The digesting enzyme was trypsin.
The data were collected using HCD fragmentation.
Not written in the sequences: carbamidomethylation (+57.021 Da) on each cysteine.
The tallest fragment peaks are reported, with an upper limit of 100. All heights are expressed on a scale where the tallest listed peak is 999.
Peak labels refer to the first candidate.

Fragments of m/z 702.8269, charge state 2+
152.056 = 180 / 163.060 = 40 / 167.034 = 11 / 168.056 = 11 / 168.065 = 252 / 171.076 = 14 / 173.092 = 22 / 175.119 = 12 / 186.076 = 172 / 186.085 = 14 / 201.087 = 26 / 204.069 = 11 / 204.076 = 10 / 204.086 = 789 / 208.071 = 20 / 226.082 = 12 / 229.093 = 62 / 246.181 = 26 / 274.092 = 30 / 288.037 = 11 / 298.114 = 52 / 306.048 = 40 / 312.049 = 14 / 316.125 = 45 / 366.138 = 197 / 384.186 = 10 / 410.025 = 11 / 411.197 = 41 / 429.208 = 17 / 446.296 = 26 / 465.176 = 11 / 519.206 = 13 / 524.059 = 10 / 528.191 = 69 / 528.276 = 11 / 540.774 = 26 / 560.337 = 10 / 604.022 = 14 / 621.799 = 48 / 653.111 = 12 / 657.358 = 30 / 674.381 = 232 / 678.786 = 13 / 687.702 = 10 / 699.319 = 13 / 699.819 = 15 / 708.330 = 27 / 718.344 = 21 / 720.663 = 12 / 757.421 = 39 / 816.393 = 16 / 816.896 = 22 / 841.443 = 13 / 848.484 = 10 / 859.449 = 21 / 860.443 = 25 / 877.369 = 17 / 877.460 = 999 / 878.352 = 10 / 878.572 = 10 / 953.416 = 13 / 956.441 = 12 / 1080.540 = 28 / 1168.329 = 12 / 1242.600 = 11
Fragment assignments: 246.181 [y2], 446.296 [y4], 560.337 [y5], 229.093 [b3], 429.208 [b5], 528.276 [b6], 411.197 [b5-H2O], 168.065 [HexNAc-2H2O], 186.076 [HexNAc-H2O], 204.086 [HexNAc], 366.138 [HexHexNAc], 528.191 [Hex2HexNAc], 540.774 [Y2++], 621.799 [Y3++], 674.381 [Y0], 877.460 [Y1], 1080.540 [Y2], 1242.600 [Y3]
Candidates, best first:
1. GGN[Glycan:HexNAc2Hex2]LSVK (90%)
Elemental formula: C56H97N11O30 | Theoretical neutral mass: 1403.6403 Da | Explained intensity: 75% | Observed mass: 1403.639 Da